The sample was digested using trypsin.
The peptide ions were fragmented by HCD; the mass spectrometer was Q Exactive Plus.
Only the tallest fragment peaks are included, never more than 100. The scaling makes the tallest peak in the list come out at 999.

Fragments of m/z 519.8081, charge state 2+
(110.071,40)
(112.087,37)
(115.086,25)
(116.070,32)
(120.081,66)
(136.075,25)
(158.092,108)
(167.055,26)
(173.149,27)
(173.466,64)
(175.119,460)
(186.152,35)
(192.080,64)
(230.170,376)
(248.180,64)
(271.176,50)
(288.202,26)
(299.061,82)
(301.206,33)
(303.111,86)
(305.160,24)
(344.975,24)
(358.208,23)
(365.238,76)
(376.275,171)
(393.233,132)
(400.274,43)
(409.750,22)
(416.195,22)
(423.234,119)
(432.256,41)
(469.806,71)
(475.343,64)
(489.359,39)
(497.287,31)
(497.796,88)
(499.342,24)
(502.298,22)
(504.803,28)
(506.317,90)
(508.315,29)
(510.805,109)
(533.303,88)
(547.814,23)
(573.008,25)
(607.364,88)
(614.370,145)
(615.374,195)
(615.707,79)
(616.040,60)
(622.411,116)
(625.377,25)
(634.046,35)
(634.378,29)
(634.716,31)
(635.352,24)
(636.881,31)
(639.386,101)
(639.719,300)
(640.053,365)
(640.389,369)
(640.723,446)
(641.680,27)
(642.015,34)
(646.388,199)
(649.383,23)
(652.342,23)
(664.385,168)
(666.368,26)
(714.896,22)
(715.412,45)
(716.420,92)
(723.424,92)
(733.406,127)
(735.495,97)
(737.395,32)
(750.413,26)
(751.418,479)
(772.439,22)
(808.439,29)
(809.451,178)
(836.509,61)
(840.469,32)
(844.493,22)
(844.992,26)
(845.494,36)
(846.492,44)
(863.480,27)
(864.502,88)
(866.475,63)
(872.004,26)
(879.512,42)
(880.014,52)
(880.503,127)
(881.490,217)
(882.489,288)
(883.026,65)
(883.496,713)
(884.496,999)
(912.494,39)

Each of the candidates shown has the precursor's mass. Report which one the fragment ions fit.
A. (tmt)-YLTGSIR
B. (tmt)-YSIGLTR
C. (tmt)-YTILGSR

Best fit: A
Match counts for b and y ions: 11 for A, 4 for B and 6 for C.

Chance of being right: 99%
Assignments:
- 112.087: immonium R-NH3
- 136.075: immonium Y
- 158.092: y1-NH3
- 175.119: y1
- 230.170: cleaved tag
- 271.176: y2-NH3
- 288.202: y2
- 358.208: y3-NH3
- 365.238: a1
- 393.233: b1
- 432.256: y4
- 506.317: b2
- 510.805: p-H2O(2+)
- 533.303: y5
- 607.364: b3
- 646.388: y6
- 664.385: b4
- 723.424: a5
- 733.406: b5-H2O
- 751.418: b5
- 836.509: a6
- 846.492: b6-H2O
- 864.502: b6